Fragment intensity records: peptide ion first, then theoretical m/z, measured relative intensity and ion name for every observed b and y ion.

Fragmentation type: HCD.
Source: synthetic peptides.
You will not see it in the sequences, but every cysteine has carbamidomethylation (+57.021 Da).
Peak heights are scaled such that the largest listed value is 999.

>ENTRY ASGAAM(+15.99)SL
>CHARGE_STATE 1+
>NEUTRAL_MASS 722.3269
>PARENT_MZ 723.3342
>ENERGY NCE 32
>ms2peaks
216.098 -- 200 b3; 287.135 -- 629 b4; 358.172 -- 529 b5; 366.169 -- 999 y3;
437.206 -- 170 y4; 505.208 -- 270 b6

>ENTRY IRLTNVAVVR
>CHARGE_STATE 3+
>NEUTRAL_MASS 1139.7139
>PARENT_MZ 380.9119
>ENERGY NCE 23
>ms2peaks
175.119 -- 60 y1; 187.132 -- 40 y3 2+; 222.650 -- 40 y4 2+; 270.192 -- 10 b2;
272.184 -- 20 y5 2+; 274.187 -- 240 y2; 299.687 -- 70 b5 2+; 349.221 -- 90 b6 2+;
373.256 -- 909 y3; 384.740 -- 30 b7 2+; 444.293 -- 999 y4; 484.324 -- 60 b4;
514.322 -- 10 y9 2+; 543.361 -- 70 y5; 598.367 -- 879 b5; 697.436 -- 300 b6;
768.473 -- 50 b7

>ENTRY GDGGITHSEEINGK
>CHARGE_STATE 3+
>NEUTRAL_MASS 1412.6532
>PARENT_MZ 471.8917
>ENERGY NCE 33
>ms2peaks
147.113 -- 240 y1; 173.056 -- 569 b2; 204.134 -- 410 y2; 230.077 -- 80 b3;
287.099 -- 40 b4; 318.177 -- 390 y3; 431.261 -- 160 y4; 457.222 -- 679 y8 2+;
507.746 -- 999 y9 2+; 560.304 -- 150 y5; 564.288 -- 240 y10 2+; 592.799 -- 290 y11 2+;
621.310 -- 819 y12 2+; 678.823 -- 10 y13 2+; 689.346 -- 170 y6; 776.378 -- 819 y7;
913.437 -- 290 y8; 1014.485 -- 120 y9

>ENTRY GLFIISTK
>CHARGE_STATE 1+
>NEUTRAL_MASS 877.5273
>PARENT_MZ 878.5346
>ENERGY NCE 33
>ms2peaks
147.113 -- 80 y1; 171.113 -- 50 b2; 248.160 -- 80 y2; 318.181 -- 999 b3;
335.193 -- 350 y3; 431.265 -- 440 b4; 448.277 -- 280 y4; 544.349 -- 70 b5;
561.361 -- 110 y5; 631.381 -- 30 b6; 708.429 -- 70 y6

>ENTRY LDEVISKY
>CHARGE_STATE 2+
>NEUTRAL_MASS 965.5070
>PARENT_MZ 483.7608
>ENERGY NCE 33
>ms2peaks
182.081 -- 999 y1; 229.118 -- 609 b2; 310.176 -- 340 y2; 358.161 -- 290 b3;
397.208 -- 480 y3; 457.229 -- 140 b4; 510.292 -- 250 y4; 609.361 -- 140 y5;
738.403 -- 170 y6; 785.440 -- 220 b7; 853.430 -- 290 y7

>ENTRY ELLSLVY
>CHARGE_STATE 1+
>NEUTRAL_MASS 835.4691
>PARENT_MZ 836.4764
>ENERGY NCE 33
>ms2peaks
182.081 -- 71 y1; 243.134 -- 999 b2; 281.150 -- 268 y2; 356.218 -- 500 b3;
443.250 -- 660 b4; 556.334 -- 232 b5; 655.403 -- 71 b6